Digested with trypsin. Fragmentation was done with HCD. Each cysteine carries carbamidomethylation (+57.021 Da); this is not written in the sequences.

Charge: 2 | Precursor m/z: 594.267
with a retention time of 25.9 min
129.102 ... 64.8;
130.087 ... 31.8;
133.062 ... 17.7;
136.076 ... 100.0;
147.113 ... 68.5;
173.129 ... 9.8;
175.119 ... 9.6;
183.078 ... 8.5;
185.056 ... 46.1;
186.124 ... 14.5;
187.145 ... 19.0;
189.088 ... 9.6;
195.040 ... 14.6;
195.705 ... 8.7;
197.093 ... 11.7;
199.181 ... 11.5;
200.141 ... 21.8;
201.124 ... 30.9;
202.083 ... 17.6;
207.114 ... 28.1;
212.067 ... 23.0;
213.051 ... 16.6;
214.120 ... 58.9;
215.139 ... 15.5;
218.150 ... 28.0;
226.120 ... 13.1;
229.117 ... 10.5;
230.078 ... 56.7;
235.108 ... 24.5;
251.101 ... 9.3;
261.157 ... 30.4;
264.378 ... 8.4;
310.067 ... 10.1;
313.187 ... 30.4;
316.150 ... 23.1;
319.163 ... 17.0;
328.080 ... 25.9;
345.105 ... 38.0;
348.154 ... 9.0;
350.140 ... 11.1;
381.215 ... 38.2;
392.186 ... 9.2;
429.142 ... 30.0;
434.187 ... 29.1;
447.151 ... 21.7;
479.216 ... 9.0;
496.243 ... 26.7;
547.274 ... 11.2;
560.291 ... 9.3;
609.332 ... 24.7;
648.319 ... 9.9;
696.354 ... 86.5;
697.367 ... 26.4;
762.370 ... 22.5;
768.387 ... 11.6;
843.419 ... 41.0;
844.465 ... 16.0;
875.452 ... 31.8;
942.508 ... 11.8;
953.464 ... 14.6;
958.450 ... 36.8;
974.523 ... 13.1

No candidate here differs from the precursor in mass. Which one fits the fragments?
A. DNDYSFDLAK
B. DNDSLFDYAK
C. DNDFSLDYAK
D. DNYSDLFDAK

The peptide is DNDFSLDYAK (C). Matched b and y ions: 6 for A, 8 for B, 10 for C and 4 for D.

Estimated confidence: confident
Assigned peaks: 136.076 = imm(Y), 696.354 = y6, 147.113 = y1, 129.102 = y1-H2O, 230.078 = b2, 843.419 = y7, 381.215 = y3, 345.105 = b3, 958.450 = y8, 130.087 = y1-NH3, 201.124 = y2-NH3, 207.114 = int. FS-CO, 218.150 = y2, 496.243 = y4, 328.080 = b3-NH3, 609.332 = y5, 235.108 = int. FS, 316.150 = int. SLD, 212.067 = b2-H2O, 200.141 = y2-H2O, 202.083 = a2, 213.051 = b2-NH3, 229.117 = int. LD, 479.216 = y4-NH3